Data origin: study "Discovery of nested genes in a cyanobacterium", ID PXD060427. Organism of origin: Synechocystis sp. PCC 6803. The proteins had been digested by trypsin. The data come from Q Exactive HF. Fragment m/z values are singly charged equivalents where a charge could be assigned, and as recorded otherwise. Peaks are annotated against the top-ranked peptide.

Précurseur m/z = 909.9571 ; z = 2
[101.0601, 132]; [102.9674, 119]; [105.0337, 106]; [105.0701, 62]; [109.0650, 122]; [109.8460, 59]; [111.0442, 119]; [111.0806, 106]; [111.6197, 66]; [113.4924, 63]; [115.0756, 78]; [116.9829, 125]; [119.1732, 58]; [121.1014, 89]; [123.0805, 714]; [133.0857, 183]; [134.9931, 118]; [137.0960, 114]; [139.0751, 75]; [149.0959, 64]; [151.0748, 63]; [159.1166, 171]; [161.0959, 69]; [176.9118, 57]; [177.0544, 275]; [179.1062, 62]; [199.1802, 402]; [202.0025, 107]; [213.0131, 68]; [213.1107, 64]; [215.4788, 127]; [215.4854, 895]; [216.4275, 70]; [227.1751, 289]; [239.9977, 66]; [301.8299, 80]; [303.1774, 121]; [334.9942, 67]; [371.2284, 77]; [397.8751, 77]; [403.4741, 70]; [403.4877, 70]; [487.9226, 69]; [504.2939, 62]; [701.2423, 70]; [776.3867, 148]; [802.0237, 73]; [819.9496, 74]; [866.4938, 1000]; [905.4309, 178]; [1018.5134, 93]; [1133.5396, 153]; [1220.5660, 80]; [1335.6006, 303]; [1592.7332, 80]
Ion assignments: 199.1802 = a(2); 227.1751 = b(2); 303.1774 = y(3); 371.2284 = int ITGV; 776.3867 = y(8); 905.4309 = y(9); 1018.5134 = y(10); 1133.5396 = y(11); 1220.5660 = y(12); 1335.6006 = y(13); 1592.7332 = y(16)
Likeliest peptide: IITGVDSDLESADSLAGR
Assignment confidence: fairly confident, 90%
Modified residues: none | Precursor error: -0.6 ppm | From protein: Sll0224 protein (sll0224, P72707) | Observed mass: 1817.900 Da | Order not shown by the fragments: T3-V5, S11-L15, A16-R18